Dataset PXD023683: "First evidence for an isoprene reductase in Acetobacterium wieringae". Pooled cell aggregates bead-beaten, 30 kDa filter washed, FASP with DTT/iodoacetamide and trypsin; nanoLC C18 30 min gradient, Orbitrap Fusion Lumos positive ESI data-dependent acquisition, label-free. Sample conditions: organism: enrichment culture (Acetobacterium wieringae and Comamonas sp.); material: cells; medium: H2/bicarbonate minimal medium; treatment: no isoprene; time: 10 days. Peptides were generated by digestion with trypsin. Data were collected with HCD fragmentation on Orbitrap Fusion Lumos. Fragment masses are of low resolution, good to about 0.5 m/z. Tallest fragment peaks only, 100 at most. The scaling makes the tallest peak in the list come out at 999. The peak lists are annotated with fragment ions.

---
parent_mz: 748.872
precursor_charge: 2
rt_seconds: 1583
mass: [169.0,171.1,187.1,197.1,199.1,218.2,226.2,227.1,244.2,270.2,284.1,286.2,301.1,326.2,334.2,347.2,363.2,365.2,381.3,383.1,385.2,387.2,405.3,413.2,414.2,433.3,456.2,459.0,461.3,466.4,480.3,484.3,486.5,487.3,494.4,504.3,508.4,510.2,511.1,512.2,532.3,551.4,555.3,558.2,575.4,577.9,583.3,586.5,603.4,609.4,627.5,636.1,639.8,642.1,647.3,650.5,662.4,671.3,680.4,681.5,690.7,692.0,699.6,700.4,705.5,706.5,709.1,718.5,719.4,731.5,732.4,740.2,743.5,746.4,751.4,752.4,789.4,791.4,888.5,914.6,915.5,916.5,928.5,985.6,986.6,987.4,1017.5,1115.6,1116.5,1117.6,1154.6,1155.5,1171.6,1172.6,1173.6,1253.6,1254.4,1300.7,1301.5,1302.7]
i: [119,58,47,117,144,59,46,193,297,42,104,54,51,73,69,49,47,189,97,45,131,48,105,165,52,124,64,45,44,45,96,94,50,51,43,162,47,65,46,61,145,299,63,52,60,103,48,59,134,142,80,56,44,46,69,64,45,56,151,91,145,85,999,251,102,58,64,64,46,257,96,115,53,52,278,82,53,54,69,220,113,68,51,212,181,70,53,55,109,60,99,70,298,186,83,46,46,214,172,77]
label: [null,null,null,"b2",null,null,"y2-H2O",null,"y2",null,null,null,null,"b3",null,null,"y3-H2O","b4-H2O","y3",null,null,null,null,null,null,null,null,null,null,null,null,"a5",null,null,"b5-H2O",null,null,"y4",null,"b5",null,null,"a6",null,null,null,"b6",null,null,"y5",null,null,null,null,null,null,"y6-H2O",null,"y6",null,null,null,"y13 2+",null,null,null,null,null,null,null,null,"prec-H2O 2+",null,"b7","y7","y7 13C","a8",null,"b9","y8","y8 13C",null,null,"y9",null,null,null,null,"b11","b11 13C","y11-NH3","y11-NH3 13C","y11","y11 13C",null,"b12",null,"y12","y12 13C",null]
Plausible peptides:
1. VPEGEAYAAVEHPK: 0.99
Modifications: none; Formula: C67H101N17O22; Theoretical neutral mass: 1495.7307 Da; Bonds covered: 11 of 13; Precursor neutral mass: 1495.729 Da; Residues the ladder does not order: G4-E5, P13-K14